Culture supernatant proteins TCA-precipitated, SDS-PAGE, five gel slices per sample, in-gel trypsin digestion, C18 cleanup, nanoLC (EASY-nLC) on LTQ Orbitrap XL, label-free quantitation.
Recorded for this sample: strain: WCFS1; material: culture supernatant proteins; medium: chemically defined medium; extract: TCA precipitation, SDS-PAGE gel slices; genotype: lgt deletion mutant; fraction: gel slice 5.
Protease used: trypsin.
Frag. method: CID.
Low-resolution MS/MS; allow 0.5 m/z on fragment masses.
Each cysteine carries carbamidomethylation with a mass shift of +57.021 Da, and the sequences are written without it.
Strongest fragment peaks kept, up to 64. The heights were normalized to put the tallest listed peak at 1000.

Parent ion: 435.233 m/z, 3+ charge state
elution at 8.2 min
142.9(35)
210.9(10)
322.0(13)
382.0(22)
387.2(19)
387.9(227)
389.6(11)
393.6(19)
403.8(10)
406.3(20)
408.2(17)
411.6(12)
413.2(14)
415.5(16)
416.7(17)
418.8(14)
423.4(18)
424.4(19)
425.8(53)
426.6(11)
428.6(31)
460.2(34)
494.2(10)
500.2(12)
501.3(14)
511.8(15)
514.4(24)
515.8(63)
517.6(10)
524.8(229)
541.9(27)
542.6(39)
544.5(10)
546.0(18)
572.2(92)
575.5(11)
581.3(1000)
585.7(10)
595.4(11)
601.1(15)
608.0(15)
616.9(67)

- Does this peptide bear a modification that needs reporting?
  No modification to report.

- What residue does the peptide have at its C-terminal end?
  Residue: lysine (K).

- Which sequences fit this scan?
  AAIEKEGSANSVK, confident

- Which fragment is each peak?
  - 142.9: b2
- 387.9: y11³⁺ or y8-NH3²⁺
- 460.2: y9²⁺
- 515.8: y10-H2O²⁺
- 524.8: y10²⁺
- 572.2: y11-H2O²⁺
- 581.3: y11²⁺
- 616.9: y12²⁺